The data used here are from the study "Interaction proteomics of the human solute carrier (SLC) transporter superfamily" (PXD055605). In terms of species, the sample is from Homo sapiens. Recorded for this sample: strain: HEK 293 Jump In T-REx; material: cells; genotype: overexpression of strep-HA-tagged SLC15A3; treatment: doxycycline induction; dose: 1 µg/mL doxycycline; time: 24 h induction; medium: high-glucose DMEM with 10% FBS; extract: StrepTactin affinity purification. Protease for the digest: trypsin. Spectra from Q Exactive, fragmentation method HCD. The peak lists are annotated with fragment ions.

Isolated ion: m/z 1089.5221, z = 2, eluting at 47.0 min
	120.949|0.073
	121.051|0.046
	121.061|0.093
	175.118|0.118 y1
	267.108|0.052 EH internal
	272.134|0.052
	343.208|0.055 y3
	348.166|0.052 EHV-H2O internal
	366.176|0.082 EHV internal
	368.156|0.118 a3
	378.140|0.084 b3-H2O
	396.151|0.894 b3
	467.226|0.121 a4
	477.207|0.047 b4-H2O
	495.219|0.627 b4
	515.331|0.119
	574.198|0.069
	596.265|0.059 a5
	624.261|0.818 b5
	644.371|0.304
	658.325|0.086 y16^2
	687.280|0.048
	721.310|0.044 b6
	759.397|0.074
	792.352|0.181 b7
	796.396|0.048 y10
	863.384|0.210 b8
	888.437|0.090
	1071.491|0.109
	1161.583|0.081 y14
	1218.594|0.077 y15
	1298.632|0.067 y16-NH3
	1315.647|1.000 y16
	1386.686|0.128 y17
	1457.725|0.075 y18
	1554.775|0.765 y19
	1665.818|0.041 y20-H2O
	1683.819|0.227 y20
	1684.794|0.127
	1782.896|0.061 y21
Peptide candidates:
- [+42.0106]-SEHVEPAAPGPGPNGGGGGPAPAR 90%
Chemical formula: C92H140N30O32 | Error: +2.1 ppm | Share of listed intensity explained: 84% | Backbone bonds with an ion: 11 of 23 | Source protein: Membralin (TMEM259, Q4ZIN3) | Organism: Homo sapiens | Neutral mass: 2177.030 Da | Order taken from the database: S1-H3, P11-N14, G15-A21, P22-A23